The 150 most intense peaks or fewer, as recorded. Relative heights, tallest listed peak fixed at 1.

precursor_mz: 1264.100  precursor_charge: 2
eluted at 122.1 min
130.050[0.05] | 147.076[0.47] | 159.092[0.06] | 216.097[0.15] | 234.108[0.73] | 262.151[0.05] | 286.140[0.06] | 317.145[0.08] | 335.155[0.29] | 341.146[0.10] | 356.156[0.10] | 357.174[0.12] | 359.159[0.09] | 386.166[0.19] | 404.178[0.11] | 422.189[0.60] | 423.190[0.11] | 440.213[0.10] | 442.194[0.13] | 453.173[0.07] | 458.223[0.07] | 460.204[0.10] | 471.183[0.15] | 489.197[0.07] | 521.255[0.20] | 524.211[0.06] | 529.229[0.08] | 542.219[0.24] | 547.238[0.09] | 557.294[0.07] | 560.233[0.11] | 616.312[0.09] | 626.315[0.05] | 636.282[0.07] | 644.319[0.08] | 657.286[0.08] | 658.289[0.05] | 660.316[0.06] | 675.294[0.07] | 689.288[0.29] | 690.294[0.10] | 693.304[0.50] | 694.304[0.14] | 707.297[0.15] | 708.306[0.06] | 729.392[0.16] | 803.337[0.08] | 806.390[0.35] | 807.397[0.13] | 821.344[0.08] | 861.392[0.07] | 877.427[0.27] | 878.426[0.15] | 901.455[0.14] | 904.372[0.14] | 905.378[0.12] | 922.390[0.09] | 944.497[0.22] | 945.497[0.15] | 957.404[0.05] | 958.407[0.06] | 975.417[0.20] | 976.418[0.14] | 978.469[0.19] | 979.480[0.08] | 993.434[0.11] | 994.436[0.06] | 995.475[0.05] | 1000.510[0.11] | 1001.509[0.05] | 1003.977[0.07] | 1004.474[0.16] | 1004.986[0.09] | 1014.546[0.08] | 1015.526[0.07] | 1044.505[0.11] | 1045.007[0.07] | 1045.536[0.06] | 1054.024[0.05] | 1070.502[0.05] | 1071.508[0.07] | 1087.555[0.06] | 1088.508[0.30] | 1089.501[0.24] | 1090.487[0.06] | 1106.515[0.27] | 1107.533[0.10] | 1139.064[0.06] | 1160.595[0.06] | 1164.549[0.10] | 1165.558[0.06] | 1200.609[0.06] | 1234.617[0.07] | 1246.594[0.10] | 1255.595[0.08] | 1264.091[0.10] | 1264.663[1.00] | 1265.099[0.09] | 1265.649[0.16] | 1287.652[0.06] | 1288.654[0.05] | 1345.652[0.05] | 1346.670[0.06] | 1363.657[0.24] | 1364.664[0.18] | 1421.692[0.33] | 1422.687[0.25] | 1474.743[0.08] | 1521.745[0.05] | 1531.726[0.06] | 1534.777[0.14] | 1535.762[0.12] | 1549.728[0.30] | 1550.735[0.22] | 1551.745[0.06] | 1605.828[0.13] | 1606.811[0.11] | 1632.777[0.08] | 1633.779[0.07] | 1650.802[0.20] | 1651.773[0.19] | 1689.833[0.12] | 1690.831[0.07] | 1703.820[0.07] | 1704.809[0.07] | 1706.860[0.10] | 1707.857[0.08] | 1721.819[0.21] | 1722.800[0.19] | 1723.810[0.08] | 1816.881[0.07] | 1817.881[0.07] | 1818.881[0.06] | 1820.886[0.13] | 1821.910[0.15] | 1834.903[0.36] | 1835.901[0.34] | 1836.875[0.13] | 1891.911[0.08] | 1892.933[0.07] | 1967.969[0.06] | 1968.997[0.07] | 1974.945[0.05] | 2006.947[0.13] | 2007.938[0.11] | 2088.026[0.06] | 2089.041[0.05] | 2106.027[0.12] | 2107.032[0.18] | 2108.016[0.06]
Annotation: 234.11 (y2) | 422.19 (y4) | 693.30 (y7) | 147.08 (y1) | 1834.90 (b18) | 806.39 (y8) | 1835.90 (b18 13C) | 1421.69 (y13) | 1088.51 (b12-H2O) | 1549.73 (b15) | 335.16 (y3) | 689.29 (b8-H2O) | 877.43 (y9) | 1106.52 (b12) | 1422.69 (y13 13C) | 1363.66 (b14) | 542.22 (b7-H2O) | 1550.74 (b15 13C) | 1721.82 (b17) | 521.26 (y5) | 1650.80 (b16) | 975.42 (b11-H2O) | 978.47 (y10) | 1364.66 (b14 13C) | 2107.03 (b21 13C) | 1004.47 (b20²⁺ 13C) | 707.30 (b8) | 471.18 (b6-H2O) | 878.43 (y9 13C) | 216.10 (b3) | 904.37 (b10-H2O) | 976.42 (b11-H2O 13C) | 694.30 (y7 13C) | 1534.78 (y14) | 2006.95 (b20) | 807.40 (y8 13C) | 1820.89 (y17) | 1605.83 (y15) | 905.38 (b10-H2O 13C) | 2106.03 (b21) | 1689.83 (y16-NH3) | 404.18 (y4-H2O) | 2007.94 (b20 13C) | 1044.51 (b21-H2O²⁺) | 560.23 (b7) | 993.43 (b11) | 423.19 (y4 13C) | 1706.86 (y16) | 1164.55 (y11) | 356.16 (b5-H2O) | 690.29 (b8-H2O 13C) | 922.39 (b10) | 359.16 (internal GDVS) | 821.34 (b9) | 317.15 (y3-H2O) | 1891.91 (b19) | 1707.86 (y16 13C) | 1255.60 (parent-NH3²⁺) | 979.48 (y10 13C) | 1632.78 (b16-H2O) | 803.34 (b9-H2O) | 636.28 (y6) | 1633.78 (b16-H2O 13C) | 1003.98 (b20²⁺) | 1234.62 (b13) | 1703.82 (b17-H2O) | 1045.01 (b21-H2O²⁺ 13C) | 1816.88 (b18-H2O) | 675.29 (y7-H2O) | 1690.83 (y16-NH3 13C) | 1704.81 (b17-H2O 13C) | 489.20 (b6) | 1817.88 (b18-H2O 13C) | 1165.56 (y11 13C) | 286.14 (internal LGD) | 1531.73 (b15-H2O) | 1818.88 (b18-H2O 13C2) | 1967.97 (y18) | 994.44 (b11 13C) | 2088.03 (b21-H2O) | 1551.75 (b15 13C2) | 708.31 (b8 13C) | 159.09 (imm W) | 1345.65 (b14-H2O) | 2089.04 (b21-H2O 13C) | 130.05 (y1-NH3)
Sequence: GGTGTDAFNTAIKEWTALGDVSTSQ
Match probability: 99%
Also possible: none in contention
Mods: none
Molecular formula: C108H167N29O41
Matched intensity: 66%
Precursor neutral mass: 2526.185 Da

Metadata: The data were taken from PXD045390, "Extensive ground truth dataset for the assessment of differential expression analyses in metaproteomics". For digestion, trypsin was used. Setup: Orbitrap Exploris 480, HCD.